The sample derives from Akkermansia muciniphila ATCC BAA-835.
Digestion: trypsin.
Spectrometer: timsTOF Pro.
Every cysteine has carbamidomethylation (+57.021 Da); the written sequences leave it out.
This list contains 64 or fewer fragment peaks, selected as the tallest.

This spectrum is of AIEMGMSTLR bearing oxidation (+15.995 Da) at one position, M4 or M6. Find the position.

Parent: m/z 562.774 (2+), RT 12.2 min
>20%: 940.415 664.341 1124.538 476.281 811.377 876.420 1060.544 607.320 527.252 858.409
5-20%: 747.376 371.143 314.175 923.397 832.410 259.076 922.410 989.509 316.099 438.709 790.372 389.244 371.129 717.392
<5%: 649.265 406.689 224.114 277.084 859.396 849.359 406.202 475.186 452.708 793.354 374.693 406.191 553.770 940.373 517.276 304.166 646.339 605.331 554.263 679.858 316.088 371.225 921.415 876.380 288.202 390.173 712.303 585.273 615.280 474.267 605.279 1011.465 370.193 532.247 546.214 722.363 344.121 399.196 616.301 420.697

Site: M4. Peptide: AIEM(ox)GMSTLR. M4 accounts for y5^2 at 304.166, y5 at 607.320 and y6 at 664.341, which M6 cannot do.

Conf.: 99%
Labelled peaks:
- 259.08: internal EM(ox)-H2O
- 277.08: internal EM(ox)
- 288.20: y2
- 304.17: y5^2
- 389.24: y3
- 406.19: y7^2
- 476.28: y4
- 527.25: y9^2
- 553.77: prec-H2O^2
- 554.26: prec-NH3^2
- 607.32: y5
- 649.27: b6
- 664.34: y6
- 747.38: y7-CH4SO
- 811.38: y7
- 876.42: y8-CH4SO
- 922.41: y8-H2O
- 923.40: y8-NH3
- 940.42: y8
- 989.51: y9-CH4SO
- 1124.54: prec